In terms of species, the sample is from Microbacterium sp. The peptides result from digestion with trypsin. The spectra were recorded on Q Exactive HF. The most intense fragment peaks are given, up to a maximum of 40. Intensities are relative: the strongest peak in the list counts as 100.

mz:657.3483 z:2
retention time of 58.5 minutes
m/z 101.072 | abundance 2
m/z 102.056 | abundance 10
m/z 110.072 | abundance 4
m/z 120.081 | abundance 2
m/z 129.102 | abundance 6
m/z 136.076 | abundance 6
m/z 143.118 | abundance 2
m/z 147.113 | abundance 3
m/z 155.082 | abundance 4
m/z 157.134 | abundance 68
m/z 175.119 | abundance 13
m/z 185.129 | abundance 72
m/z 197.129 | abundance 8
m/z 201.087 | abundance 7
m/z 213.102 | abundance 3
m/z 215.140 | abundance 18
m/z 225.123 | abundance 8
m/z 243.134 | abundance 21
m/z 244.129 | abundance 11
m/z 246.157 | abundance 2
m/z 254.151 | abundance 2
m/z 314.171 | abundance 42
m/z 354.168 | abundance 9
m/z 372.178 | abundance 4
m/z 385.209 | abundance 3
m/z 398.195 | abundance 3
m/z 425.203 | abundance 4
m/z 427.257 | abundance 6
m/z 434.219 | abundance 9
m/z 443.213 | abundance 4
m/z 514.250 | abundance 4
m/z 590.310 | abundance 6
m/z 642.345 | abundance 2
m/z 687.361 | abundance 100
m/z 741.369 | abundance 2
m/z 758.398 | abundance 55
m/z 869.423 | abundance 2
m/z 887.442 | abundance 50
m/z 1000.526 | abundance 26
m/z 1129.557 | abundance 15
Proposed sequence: ALELQ[+0.9840]APGVMQR, secure
Chemical formula: C56H96N16O18S | Precursor mass error: +0.9 ppm | Cleavages seen: 8 of 11 | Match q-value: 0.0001 | Residues whose order the peaks leave open: A1-L2, G8-V9, M10-Q11
Peak labels:
ion	m/z
imm. Q	101.072
imm. E	102.056
internal PG	155.082
a2	157.134
y1	175.119
b2	185.129
internal Q[+0.9840]A	201.087
internal LE-CO	215.140
internal LE-H2O	225.123
internal LE	243.134
internal PGV	254.151
b3	314.171
internal ELQ[+0.9840]-H2O	354.168
internal ELQ[+0.9840]	372.178
b4	427.257
y3	434.219
internal ELQ[+0.9840]A	443.213
y5	590.310
y6	687.361
y7-NH3	741.369
y7	758.398
y8	887.442
y9	1000.526
y10	1129.557